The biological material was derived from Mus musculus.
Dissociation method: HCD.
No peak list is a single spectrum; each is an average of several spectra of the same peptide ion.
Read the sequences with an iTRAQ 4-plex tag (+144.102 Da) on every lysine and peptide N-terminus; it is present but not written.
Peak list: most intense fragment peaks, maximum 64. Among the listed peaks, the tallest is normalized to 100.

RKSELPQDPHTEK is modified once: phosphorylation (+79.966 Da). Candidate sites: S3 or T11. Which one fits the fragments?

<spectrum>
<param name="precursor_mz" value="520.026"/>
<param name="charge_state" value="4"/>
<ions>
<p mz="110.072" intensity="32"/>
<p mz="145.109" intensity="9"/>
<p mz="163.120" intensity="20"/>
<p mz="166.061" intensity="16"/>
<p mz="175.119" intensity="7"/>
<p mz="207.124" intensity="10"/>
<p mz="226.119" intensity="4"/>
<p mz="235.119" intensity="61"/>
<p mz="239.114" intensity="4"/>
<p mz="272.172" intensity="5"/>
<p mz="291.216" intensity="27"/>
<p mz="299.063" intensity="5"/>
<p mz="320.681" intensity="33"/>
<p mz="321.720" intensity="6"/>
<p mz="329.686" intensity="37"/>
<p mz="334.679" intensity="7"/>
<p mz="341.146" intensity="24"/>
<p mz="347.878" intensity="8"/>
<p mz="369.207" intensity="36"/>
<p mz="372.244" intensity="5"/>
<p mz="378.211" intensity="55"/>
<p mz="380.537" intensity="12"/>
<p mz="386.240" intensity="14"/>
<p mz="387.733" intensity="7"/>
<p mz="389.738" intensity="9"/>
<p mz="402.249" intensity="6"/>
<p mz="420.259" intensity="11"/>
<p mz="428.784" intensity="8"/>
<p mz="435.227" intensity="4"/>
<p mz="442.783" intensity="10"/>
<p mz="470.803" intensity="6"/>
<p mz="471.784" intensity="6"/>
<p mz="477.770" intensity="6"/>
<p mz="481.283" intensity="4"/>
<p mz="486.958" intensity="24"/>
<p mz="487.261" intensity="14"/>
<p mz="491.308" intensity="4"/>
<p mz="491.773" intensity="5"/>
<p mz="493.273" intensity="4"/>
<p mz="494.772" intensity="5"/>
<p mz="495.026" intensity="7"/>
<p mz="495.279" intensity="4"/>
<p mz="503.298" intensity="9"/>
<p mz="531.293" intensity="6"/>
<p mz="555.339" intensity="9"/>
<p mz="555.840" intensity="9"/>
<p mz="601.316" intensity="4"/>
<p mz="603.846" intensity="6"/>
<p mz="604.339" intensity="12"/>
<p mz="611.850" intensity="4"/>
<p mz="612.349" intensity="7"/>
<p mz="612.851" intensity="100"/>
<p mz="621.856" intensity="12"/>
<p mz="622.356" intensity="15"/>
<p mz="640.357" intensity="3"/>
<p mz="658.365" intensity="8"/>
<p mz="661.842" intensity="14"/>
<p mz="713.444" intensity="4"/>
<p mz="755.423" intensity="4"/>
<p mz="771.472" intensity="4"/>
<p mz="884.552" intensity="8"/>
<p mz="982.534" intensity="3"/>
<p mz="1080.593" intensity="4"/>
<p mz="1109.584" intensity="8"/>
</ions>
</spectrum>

Take y4++ at 329.686, y5++ at 378.211 and b8++ at 661.842: this evidence fits S3 and not T11. So it is S3: RKS(ph)ELPQDPHTEK.

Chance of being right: 99%
Marked peaks: b8-H3PO4++ (612.851), PH internal (235.119), y5++ (378.211), y4++ (329.686), y5-H2O++ (369.207), y4-H2O++ (320.681), H immonium (110.072), y1 (291.216), PQD internal (341.146), b4-H3PO4++ (386.240), b8++ (661.842), y2 (420.259), PH-CO internal (207.124), b5-H3PO4++ (442.783), y3-H2O (503.298), b7-H3PO4++ iso1 (555.840), tag ion (145.109), b7-H3PO4++ (555.339), y4 (658.365), b5-H3PO4 (884.552), b3-H3PO4++ (321.720), b6-H2O++ (531.293), y2-H2O (402.249), b5++ (491.773), b4-H3PO4 (771.472), b4++ (435.227), HT internal (239.114), b6-H3PO4++ (491.308), PQ internal (226.119), y5 (755.423), b5 (982.534), y4-H2O (640.357)